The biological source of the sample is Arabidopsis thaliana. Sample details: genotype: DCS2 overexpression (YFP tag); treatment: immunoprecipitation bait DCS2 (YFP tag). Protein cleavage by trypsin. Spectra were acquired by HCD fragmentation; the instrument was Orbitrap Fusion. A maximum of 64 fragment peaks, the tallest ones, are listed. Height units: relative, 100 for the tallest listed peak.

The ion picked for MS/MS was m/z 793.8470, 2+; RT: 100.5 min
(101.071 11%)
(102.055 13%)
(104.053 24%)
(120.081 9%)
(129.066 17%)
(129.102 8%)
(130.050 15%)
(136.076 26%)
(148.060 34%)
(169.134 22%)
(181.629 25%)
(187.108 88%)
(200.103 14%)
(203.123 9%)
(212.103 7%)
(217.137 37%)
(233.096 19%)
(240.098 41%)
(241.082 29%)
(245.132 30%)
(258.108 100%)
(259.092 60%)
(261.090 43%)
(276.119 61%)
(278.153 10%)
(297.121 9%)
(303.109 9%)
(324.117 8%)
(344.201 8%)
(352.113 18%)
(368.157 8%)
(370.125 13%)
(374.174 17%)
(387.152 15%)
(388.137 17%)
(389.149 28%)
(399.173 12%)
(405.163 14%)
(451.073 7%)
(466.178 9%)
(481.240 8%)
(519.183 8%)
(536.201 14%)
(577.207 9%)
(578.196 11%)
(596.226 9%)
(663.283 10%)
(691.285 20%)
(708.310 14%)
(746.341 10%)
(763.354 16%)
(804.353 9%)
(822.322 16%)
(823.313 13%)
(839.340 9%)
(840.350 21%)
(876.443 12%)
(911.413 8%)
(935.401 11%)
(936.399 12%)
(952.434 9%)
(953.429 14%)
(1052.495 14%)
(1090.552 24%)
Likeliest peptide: LMEYGNMLVMEQE (confidence 99%)
Formula: C67H107N15O23S3; Calculated mass: 1585.6826 Da; Matched intensity: 56%; Bonds covered: 9 of 12; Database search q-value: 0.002; Neutral mass: 1585.679 Da; Order taken from the database: L1-M2, Y4-N6
Labelled peaks: 101.07 = imm(Q), 102.06 = imm(E), 104.05 = imm(M), 130.05 = y_1-H2O, 136.08 = imm(Y), 148.06 = y_1, 217.14 = a_2, 233.10 = internal ME-CO, 245.13 = b_2, 258.11 = y_2-H2O, 259.09 = y_2-NH3, 261.09 = internal ME, 276.12 = y_2, 344.20 = internal MLV, 374.17 = b_3, 387.15 = y_3-H2O, 388.14 = y_3-NH3, 389.15 = internal MEQ, 405.16 = y_3, 466.18 = internal YGNM, 519.18 = y_4-NH3, 536.20 = y_4, 691.29 = b_6-NH3, 708.31 = b_6, 822.32 = b_7-NH3, 839.34 = b_7, 935.40 = b_8-NH3, 936.40 = b_8-NH3 iso1, 952.43 = b_8